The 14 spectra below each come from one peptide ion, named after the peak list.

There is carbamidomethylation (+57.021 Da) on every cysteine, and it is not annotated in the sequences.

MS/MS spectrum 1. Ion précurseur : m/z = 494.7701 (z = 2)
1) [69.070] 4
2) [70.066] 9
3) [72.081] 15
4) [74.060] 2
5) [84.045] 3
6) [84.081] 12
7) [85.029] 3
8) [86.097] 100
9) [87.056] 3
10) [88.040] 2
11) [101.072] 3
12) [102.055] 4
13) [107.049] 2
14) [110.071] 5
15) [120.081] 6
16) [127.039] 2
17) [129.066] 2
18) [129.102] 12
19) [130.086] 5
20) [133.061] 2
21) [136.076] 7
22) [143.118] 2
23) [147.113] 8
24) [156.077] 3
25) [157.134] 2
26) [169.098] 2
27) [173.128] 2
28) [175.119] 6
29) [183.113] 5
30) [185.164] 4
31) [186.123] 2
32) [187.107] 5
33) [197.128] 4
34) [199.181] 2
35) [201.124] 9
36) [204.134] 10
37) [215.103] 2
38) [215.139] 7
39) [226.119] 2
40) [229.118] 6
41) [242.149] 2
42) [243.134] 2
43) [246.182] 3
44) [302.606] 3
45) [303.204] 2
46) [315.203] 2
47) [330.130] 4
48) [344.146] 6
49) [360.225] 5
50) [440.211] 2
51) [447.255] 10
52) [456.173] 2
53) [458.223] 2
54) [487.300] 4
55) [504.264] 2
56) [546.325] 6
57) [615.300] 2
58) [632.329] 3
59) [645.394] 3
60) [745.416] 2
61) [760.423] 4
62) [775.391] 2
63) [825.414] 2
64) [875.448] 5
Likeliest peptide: IDDVVSGVGK (almost certain, 99%)
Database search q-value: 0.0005 | Order taken from the database: none
Marked peaks: y1 (147.113), y2 (204.134), y3 (303.204), y4 (360.225), y5 (447.255), y6 (546.325), y7 (645.394), y8 (760.423), y9 (875.448), b2 (229.118), b3 (344.146), y1-H2O (129.102), y1-NH3 (130.086), y2-H2O (186.123), y2-NH3 (187.107), a2 (201.124), int. DV (215.103), int. DDV (330.130), imm. V (72.081), imm. K-NH3 (84.081), imm. L/I (86.097), imm. D (88.040)

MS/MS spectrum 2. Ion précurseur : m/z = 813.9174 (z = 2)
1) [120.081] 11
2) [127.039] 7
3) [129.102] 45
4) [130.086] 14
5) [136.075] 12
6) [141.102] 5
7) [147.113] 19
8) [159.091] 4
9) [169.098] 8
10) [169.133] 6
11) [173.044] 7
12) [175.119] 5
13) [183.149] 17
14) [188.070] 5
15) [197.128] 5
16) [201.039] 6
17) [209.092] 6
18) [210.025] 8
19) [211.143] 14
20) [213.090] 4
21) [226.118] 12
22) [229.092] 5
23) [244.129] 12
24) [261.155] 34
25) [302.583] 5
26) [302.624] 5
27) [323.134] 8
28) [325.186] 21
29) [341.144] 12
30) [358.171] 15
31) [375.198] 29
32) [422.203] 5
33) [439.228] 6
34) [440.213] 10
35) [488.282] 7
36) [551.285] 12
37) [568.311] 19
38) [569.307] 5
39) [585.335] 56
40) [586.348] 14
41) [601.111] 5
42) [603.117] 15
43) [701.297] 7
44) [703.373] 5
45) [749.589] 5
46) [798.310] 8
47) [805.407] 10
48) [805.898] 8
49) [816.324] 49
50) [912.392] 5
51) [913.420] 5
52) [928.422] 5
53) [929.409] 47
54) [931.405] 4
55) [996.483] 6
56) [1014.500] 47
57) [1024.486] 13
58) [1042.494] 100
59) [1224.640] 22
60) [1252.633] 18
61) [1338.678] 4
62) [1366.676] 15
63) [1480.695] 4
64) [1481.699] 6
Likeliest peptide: EWNRDDLLPLNNK (almost certain, 99%)
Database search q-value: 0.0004 | Order taken from the database: E1-D5
Marked peaks: y1 (147.113), y2 (261.155), y3 (375.198), y4 (488.282), y5 (585.335), b5 (701.297), b6 (816.324), b7 (929.409), b8 (1042.494), b10 (1252.633), b11 (1366.676), y1-H2O (129.102), y1-NH3 (130.086), y2-NH3 (244.129), y3-NH3 (358.171), y5-NH3 (568.311), b6-H2O (798.310), b8-H2O (1024.486), a8 (1014.500), a10 (1224.640), a11 (1338.678), p-NH3 2+ (805.407), int. LP-CO (183.149), int. LP (211.143), int. NN (229.092), int. PLN (325.186), int. PLNN (439.228), imm. W (159.091)

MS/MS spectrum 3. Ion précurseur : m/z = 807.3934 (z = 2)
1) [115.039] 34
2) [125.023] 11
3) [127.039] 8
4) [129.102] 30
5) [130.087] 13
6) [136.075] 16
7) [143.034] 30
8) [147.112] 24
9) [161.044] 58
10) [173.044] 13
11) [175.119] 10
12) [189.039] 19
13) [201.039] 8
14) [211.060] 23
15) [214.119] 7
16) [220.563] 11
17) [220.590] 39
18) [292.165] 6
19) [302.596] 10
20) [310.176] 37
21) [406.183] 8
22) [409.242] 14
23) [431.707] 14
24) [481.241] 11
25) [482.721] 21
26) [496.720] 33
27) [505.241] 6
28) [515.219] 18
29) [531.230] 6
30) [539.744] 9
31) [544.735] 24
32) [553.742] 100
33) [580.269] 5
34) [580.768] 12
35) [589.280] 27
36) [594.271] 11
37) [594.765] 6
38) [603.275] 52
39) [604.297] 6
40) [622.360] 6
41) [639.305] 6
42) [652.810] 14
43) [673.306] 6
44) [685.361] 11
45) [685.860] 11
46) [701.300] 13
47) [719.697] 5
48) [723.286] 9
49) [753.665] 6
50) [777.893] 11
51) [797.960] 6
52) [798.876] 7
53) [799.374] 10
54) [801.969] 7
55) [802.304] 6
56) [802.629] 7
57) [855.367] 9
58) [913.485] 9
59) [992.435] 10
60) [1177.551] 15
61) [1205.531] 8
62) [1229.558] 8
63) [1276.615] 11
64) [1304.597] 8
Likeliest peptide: EDNRWPGHNVVYK (almost certain, 99%)
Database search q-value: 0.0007 | Order taken from the database: E1-D2, N3-R4, P6-G7
Marked peaks: y1 (147.112), y2 (310.176), y3 (409.242), y5 (622.360), y8 (913.485), y11 2+ (685.361), b4 (515.219), b5 (701.300), b7 (855.367), b8 (992.435), b8 2+ (496.720), b9 2+ (553.742), b10 (1205.531), b10 2+ (603.275), b11 (1304.597), b11 2+ (652.810), y1-H2O (129.102), y1-NH3 (130.087), y2-H2O (292.165), b9-H2O 2+ (544.735), b10-H2O 2+ (594.271), b10-NH3 2+ (594.765), a5 (673.306), a10 (1177.551), a11 (1276.615), p-NH3 2+ (798.876), int. NV (214.119), int. PGHN (406.183), imm. Y (136.075), y11 2+ 13C (685.860), p-NH3 2+ 13C (799.374)

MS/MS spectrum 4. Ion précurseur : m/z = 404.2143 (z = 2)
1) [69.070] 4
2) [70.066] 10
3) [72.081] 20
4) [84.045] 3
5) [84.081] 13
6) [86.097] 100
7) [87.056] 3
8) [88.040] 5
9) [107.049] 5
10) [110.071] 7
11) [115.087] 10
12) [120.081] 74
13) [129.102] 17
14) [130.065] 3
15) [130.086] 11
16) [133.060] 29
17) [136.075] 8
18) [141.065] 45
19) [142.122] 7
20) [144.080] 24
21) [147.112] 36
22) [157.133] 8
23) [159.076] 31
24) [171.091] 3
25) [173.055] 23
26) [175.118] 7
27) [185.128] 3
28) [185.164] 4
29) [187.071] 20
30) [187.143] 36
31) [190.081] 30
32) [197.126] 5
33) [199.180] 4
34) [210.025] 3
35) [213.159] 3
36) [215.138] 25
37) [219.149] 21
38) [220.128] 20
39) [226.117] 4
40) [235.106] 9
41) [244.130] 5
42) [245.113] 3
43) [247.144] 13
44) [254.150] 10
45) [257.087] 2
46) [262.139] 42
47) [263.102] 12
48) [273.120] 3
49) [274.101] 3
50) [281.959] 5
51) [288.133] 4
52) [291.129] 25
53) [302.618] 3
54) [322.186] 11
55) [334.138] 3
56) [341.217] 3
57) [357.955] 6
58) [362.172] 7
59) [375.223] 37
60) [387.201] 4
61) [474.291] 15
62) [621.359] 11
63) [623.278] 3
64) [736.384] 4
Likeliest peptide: ADFVLDK (almost certain, 99%)
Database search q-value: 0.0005 | Order taken from the database: none
Marked peaks: y1 (147.112), y2 (262.139), y3 (375.223), y4 (474.291), y5 (621.359), y6 (736.384), b2 (187.071), b3 (334.138), y1-H2O (129.102), y1-NH3 (130.086), y2-H2O (244.130), y2-NH3 (245.113), a2 (159.076), int. VL-CO (185.164), int. VL (213.159), int. FV-CO (219.149), int. DF-CO (235.106), int. FV (247.144), int. DF (263.102), int. DFV (362.172), imm. V (72.081), imm. K-NH3 (84.081), imm. L/I (86.097), imm. D (88.040), imm. F (120.081)

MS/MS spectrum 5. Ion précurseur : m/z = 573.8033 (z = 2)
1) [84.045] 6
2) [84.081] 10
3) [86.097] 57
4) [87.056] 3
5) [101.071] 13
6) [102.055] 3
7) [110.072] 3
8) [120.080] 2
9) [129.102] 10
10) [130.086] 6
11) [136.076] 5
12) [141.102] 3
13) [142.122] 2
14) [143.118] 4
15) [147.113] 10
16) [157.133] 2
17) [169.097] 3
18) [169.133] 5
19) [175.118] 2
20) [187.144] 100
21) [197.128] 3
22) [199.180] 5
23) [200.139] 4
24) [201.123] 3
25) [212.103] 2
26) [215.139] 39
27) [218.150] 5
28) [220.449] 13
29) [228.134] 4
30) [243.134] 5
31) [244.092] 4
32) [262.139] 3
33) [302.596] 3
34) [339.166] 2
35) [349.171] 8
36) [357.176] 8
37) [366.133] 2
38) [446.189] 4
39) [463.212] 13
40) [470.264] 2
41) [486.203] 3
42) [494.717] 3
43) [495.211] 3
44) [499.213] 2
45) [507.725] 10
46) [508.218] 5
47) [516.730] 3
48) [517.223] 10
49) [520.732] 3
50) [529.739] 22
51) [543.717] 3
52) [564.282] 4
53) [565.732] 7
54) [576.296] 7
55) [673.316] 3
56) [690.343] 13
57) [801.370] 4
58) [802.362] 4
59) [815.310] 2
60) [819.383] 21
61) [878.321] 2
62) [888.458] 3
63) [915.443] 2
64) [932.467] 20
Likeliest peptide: TLIENLNSDK (almost certain, 99%)
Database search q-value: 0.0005 | Order taken from the database: T1-L2
Marked peaks: y1 (147.113), y2 (262.139), y3 (349.171), y4 (463.212), y5 (576.296), y6 (690.343), y7 (819.383), y8 (932.467), b2 (215.139), y1-H2O (129.102), y1-NH3 (130.086), y4-NH3 (446.189), y6-NH3 (673.316), y7-H2O (801.370), y7-NH3 (802.362), y8-NH3 (915.443), b2-H2O (197.128), a2 (187.144), int. NL-CO (200.139), int. NL (228.134), int. IE (243.134), int. EN (244.092), int. IEN-H2O (339.166), int. IEN (357.176), int. LIEN (470.264), imm. E-H2O (84.045), imm. K-NH3 (84.081), imm. L/I (86.097), imm. N (87.056), imm. E (102.055)

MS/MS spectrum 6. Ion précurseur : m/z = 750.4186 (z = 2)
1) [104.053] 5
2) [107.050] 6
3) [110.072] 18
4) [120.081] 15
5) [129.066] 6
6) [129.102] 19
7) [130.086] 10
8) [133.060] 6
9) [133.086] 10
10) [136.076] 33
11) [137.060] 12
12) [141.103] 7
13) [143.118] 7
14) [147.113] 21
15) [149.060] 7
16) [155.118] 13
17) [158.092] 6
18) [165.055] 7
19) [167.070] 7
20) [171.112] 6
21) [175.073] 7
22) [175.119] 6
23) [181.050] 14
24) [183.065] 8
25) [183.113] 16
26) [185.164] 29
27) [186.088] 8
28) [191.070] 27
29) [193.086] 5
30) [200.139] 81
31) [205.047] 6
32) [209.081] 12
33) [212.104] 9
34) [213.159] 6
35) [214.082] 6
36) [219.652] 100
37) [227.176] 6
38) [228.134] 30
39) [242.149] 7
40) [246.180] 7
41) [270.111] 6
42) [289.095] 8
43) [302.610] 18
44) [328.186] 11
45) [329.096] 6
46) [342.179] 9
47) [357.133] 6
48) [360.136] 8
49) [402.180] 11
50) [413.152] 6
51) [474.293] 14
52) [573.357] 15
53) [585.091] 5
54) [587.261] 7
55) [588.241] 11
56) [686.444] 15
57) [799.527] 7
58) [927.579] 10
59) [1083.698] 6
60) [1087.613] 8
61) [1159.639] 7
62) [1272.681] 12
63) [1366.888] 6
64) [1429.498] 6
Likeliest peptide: NINACQIIVDIVK (almost certain, 99%)
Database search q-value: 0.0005 | Order taken from the database: N1-I2, D10-I11
Marked peaks: y1 (147.113), y2 (246.180), y4 (474.293), y5 (573.357), y6 (686.444), y7 (799.527), y8 (927.579), y9 (1087.613), y11 (1272.681), b2 (228.134), b3 (342.179), y1-H2O (129.102), y1-NH3 (130.086), a2 (200.139), int. IVD (328.186), int. CQI (402.180)

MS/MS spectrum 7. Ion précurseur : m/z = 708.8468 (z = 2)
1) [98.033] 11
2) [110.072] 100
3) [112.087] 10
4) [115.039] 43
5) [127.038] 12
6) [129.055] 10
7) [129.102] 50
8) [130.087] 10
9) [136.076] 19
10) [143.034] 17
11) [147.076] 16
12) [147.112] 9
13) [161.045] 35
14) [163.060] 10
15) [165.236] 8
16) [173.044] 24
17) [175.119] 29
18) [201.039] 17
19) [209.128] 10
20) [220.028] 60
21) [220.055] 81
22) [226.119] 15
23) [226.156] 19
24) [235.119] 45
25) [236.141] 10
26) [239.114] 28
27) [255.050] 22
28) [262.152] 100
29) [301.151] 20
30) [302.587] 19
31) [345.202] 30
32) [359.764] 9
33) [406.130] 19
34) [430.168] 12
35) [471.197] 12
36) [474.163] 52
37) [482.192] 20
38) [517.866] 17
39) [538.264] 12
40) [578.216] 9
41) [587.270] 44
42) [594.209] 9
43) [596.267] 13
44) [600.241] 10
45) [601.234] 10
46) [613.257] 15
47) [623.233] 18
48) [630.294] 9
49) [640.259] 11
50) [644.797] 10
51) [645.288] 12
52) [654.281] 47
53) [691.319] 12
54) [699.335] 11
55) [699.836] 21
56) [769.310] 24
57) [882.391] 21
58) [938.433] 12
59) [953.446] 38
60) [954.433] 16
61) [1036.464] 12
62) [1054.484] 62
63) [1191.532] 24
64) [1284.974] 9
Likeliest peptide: KPHTAIDYNDSR (almost certain, 99%)
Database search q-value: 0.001 | Order taken from the database: Y8-D10
Marked peaks: y1 (175.119), y2 (262.152), y5 (654.281), y6 (769.310), y7 (882.391), y8 (953.446), y9 (1054.484), y10 (1191.532), y10 2+ (596.267), y11 2+ (644.797), b2 (226.156), y9-H2O (1036.464), y10-H2O 2+ (587.270), b2-NH3 (209.128), b3-H2O (345.202), p-H2O 2+ (699.836), int. PH (235.119), int. HT (239.114), imm. H (110.072), imm. R-NH3 (112.087), imm. Y (136.076)

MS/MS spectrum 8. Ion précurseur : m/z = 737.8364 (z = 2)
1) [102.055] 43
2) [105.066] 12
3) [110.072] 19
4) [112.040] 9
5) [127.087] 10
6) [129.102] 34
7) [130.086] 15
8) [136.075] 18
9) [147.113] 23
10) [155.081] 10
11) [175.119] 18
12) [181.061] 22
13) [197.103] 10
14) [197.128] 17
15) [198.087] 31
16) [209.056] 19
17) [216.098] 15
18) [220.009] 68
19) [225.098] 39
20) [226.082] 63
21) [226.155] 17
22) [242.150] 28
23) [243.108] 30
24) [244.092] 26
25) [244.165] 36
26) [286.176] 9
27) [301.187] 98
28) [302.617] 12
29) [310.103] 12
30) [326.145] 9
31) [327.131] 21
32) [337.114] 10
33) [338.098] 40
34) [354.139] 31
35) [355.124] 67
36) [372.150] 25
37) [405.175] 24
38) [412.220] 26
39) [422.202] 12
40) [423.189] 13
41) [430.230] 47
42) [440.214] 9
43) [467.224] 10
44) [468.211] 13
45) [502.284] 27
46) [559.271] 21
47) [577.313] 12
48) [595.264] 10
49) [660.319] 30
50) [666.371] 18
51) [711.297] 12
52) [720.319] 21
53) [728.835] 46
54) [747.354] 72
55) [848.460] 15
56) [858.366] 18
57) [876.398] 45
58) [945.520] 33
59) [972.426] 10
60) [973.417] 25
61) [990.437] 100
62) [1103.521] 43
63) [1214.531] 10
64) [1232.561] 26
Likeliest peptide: QNELNESTEEGPK (almost certain, 99%)
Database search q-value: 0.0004 | Order taken from the database: Q1-N2
Marked peaks: y1 (147.113), y2 (244.165), y3 (301.187), y4 (430.230), y5 (559.271), y6 (660.319), y7 (747.354), y8 (876.398), y9 (990.437), y10 (1103.521), y11 (1232.561), b2 (243.108), b3 (372.150), y1-H2O (129.102), y1-NH3 (130.086), y2-H2O (226.155), y4-H2O (412.220), y9-H2O (972.426), y9-NH3 (973.417), b2-H2O (225.098), b2-NH3 (226.082), b3-H2O (354.139), b3-NH3 (355.124), b4-H2O (467.224), b4-NH3 (468.211), b6-NH3 (711.297), p-H2O 2+ (728.835), int. GP-CO (127.087), int. GP (155.081), int. NE-CO (216.098), int. NE (244.092), imm. E (102.055)

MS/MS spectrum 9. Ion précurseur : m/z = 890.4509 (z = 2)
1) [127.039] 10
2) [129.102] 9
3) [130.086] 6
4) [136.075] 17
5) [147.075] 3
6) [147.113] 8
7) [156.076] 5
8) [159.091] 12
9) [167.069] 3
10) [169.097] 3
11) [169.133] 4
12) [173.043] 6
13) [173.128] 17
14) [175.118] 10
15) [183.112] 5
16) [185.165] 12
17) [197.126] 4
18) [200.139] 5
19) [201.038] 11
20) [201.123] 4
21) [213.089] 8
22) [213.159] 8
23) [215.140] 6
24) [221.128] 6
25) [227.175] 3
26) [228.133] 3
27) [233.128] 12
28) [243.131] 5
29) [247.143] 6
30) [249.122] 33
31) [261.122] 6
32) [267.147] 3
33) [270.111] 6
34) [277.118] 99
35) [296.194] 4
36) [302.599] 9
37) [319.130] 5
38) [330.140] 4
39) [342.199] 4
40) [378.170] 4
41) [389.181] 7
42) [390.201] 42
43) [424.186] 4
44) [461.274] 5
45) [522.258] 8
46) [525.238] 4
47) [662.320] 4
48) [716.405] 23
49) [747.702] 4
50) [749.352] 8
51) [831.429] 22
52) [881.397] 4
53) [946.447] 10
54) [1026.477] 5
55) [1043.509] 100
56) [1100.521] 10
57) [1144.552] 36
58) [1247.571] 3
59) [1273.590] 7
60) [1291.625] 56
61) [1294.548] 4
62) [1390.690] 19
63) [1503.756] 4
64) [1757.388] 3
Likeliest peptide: FEIVFTPDDNSQVLR (almost certain, 99%)
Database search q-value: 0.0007 | Order taken from the database: F1-E2, N10-L14
Marked peaks: y1 (175.118), y6 (716.405), y7 (831.429), y8 (946.447), y9 (1043.509), y9 2+ (522.258), y10 (1144.552), y11 (1291.625), y12 (1390.690), b2 (277.118), b3 (390.201), y9-NH3 (1026.477), a2 (249.122), int. IV-CO (185.165), int. QV-CO (200.139), int. IV (213.159), int. EI-CO (215.140), int. QV (228.133), int. EI (243.131), int. VF (247.143), int. NSQ (330.140), int. EIV (342.199), int. IVFT (461.274)

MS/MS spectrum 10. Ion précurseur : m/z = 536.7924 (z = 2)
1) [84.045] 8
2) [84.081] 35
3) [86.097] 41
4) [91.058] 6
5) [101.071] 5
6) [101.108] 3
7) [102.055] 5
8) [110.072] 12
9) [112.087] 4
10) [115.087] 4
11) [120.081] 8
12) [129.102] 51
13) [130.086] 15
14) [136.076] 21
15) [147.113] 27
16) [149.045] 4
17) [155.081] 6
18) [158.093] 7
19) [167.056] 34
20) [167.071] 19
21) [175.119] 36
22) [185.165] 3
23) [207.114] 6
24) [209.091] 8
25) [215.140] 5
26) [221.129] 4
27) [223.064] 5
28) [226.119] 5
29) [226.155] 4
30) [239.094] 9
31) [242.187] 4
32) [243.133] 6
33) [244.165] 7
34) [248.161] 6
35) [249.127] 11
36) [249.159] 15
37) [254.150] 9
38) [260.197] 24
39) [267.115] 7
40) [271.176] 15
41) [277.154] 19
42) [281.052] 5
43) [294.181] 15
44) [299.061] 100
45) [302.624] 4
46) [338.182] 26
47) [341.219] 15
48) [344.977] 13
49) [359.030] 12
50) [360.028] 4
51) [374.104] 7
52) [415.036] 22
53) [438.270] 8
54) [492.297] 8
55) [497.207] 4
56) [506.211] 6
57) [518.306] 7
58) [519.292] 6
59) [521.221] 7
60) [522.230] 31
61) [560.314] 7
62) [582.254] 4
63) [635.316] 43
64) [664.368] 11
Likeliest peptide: RSYDIPPPK (almost certain, 99%)
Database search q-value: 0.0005 | Order taken from the database: R1-D4
Marked peaks: y1 (147.113), y2 (244.165), y3 (341.219), y4 (438.270), b4 (522.230), b5 (635.316), y1-H2O (129.102), y1-NH3 (130.086), y2-H2O (226.155), imm. K-NH3 (84.081), imm. L/I (86.097), imm. K (101.108), imm. R-NH3 (112.087), imm. Y (136.076)

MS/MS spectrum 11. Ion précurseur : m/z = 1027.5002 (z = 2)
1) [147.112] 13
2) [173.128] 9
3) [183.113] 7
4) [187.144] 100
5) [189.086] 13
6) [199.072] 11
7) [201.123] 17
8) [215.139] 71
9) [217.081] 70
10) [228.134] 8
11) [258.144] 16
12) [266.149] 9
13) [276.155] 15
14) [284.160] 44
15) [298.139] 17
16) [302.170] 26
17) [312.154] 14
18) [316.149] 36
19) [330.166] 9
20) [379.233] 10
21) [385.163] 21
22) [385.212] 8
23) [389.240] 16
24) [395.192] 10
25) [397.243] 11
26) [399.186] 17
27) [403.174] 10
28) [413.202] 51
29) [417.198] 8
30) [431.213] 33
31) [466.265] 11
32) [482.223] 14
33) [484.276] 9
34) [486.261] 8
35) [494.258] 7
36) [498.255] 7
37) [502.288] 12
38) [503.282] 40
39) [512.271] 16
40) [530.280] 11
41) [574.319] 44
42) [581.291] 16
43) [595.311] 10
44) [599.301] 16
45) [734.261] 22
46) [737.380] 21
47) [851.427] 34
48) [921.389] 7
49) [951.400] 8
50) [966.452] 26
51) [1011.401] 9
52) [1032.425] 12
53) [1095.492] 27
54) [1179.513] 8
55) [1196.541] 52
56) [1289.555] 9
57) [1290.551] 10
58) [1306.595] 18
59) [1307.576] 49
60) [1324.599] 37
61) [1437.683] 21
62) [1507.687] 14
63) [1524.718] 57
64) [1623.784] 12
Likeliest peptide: TLSEVSIQTEDNYANLEK (almost certain, 99%)
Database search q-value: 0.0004 | Order taken from the database: T1-L2
Marked peaks: y1 (147.112), y2 (276.155), y3 (389.240), y4 (503.282), y5 (574.319), y6 (737.380), y7 (851.427), y8 (966.452), y9 (1095.492), y10 (1196.541), y11 (1324.599), y12 (1437.683), y13 (1524.718), y14 (1623.784), b2 (215.139), b3 (302.170), b4 (431.213), b5 (530.280), y2-H2O (258.144), y10-NH3 (1179.513), y11-H2O (1306.595), y11-NH3 (1307.576), y13-NH3 (1507.687), b3-H2O (284.160), b4-H2O (413.202), b5-H2O (512.271), b6-H2O (599.301), a2 (187.144), a5 (502.288), int. LS-CO (173.128), int. LS-H2O (183.113), int. SE-CO (189.086), int. SE-H2O (199.072), int. LS (201.123), int. SE (217.081), int. NL (228.134), int. SEV-H2O (298.139), int. LSE-H2O (312.154), int. SEV (316.149), int. LSE (330.166)

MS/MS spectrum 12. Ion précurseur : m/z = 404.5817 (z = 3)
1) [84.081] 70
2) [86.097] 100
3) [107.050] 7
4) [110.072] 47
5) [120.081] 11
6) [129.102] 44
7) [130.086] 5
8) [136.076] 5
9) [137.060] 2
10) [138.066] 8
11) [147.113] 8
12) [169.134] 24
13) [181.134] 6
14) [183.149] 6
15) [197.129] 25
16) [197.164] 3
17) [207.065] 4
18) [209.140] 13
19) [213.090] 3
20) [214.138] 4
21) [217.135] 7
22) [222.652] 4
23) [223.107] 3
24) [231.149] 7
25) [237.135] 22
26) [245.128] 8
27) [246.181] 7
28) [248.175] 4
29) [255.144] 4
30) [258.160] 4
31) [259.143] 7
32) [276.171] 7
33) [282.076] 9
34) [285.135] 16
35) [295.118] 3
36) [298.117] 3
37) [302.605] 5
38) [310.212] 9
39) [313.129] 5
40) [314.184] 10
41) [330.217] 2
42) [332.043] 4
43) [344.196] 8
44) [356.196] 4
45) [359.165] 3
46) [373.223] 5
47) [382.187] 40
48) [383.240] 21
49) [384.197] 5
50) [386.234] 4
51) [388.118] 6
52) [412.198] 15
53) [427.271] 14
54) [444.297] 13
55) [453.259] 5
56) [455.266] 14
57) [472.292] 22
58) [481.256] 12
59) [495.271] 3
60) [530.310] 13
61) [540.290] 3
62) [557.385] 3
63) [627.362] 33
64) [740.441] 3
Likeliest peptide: KFPVLPFHVK (almost certain, 99%)
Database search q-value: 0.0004 | Order taken from the database: K1-F2
Marked peaks: y1 (147.113), y2 (246.181), y3 (383.240), y4 (530.310), y5 (627.362), y5 2+ (314.184), y6 (740.441), b2 (276.171), b3 (373.223), b4 (472.292), y1-H2O (129.102), y1-NH3 (130.086), b2-H2O (258.160), b2-NH3 (259.143), b3-NH3 (356.196), b4-NH3 (455.266), a2 (248.175), a4 (444.297), int. PV-CO (169.134), int. PV (197.129), int. HV-CO (209.140), int. FP-CO (217.135), int. HV (237.135), int. FP (245.128), int. FH (285.135), int. PVL (310.212), int. FPV (344.196), int. PFH (382.187), int. PFHV (481.256), int. LPFH (495.271), imm. K-NH3 (84.081), imm. L/I (86.097), imm. H (110.072), imm. F (120.081)

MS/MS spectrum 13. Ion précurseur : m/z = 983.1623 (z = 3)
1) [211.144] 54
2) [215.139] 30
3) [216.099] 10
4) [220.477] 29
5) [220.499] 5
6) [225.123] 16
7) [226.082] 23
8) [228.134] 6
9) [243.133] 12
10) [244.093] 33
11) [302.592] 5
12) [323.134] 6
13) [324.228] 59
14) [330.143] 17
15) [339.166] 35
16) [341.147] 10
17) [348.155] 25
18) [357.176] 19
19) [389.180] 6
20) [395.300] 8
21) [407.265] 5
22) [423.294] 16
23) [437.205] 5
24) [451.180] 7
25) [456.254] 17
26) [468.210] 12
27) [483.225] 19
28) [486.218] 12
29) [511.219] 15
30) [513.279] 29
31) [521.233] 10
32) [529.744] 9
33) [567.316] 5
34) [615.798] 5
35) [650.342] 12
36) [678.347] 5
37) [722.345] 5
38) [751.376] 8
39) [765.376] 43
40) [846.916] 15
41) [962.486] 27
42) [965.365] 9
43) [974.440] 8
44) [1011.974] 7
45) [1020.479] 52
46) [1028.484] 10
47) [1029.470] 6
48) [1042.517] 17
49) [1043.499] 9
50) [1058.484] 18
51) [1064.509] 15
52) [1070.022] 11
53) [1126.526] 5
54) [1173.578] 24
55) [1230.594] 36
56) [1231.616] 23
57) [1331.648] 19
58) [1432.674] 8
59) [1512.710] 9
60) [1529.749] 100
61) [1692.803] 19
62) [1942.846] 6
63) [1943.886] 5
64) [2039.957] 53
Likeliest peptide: EINEPIIVPSYYPTTGPNPNTHGPPSR (almost certain, 99%)
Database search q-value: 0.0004 | Order taken from the database: E1-I2, P5-I7, P9-Y11, P17-N18, P19-N20, P24-R27
Marked peaks: y4 (456.254), y5 (513.279), y6 (650.342), y7 (751.376), y9 (962.486), y11 (1173.578), y12 (1230.594), y12 2+ (615.798), y13 (1331.648), y14 (1432.674), y15 (1529.749), y15 2+ (765.376), y16 (1692.803), y16 2+ (846.916), y19 (2039.957), y19 2+ (1020.479), y20 2+ (1070.022), y23 2+ (1231.616), b2 (243.133), b3 (357.176), b4 (486.218), y15-NH3 (1512.710), y19-NH3 2+ (1011.974), b2-H2O (225.123), b3-H2O (339.166), b4-H2O (468.210), b6-H2O (678.347), a2 (215.139), int. PI (211.144), int. NT (216.099), int. NE-H2O (226.082), int. IN (228.134), int. NE (244.093), int. NEP-H2O (323.134), int. PII (324.228), int. PSY-H2O (330.143), int. NEP (341.147), int. PSY (348.155), int. PIIV (423.294), int. PSYY (511.219)

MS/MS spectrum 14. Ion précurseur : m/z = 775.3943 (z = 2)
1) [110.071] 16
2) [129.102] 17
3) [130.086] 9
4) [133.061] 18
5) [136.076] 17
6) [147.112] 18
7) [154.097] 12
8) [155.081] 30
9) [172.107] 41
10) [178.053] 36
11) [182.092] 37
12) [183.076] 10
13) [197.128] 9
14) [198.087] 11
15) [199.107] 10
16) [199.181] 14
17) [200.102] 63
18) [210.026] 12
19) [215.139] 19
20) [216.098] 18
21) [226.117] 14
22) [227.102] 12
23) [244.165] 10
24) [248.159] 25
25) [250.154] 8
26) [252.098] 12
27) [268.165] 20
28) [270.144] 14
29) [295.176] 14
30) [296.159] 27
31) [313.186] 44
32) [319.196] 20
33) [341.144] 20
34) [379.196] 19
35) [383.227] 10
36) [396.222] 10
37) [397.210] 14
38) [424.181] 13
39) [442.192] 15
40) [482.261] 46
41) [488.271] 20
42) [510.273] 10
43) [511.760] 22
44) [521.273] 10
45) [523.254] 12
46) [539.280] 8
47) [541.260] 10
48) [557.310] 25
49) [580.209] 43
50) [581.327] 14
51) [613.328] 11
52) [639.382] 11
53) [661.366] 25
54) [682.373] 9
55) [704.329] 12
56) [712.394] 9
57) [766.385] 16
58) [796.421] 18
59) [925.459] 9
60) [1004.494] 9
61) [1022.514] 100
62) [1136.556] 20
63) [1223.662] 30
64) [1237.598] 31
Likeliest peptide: QAITNPENTVYATK (almost certain, 99%)
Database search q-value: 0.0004 | Order taken from the database: Q1-A2
Marked peaks: y1 (147.112), y2 (248.159), y3 (319.196), y4 (482.261), y5 (581.327), y6 (682.373), y7 (796.421), y8 (925.459), y9 (1022.514), y9 2+ (511.760), y10 (1136.556), y11 (1237.598), b2 (200.102), b3 (313.186), y1-H2O (129.102), y1-NH3 (130.086), y9-H2O (1004.494), b2-H2O (182.092), b2-NH3 (183.076), b3-H2O (295.176), b3-NH3 (296.159), b4-H2O (396.222), b4-NH3 (397.210), a2 (172.107), p-H2O 2+ (766.385), int. IT-H2O (197.128), int. TN-H2O (198.087), int. PE-CO (199.107), int. IT (215.139), int. TN (216.098), int. PE (227.102), int. NPE (341.144), int. TNPE (442.192), int. PENTV (541.260), imm. Y (136.076)

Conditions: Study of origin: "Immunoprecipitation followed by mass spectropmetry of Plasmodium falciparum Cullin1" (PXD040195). The sample was prepared from Plasmodium falciparum 3D7. Saponin-isolated parasites lysed in NP-40 buffer; GFP-Trap immunoprecipitation; SDS elution, short SDS-PAGE stacking, in-gel trypsin digestion; LC-MS/MS on Q Exactive HF with HCD fragmentation. The sample: material: parasite lysate (asexual erythrocytic stages); genotype: PfCullin-1 GFP knock-in; treatment: GFP-Trap immunoprecipitation; time: asynchronous culture; medium: RPMI 1640-albumax with human erythrocytes; extract: GFP-Trap eluate, in-gel tryptic digest. Protein digestion was performed with trypsin. Instrument: Q Exactive HF (fragmentation by HCD).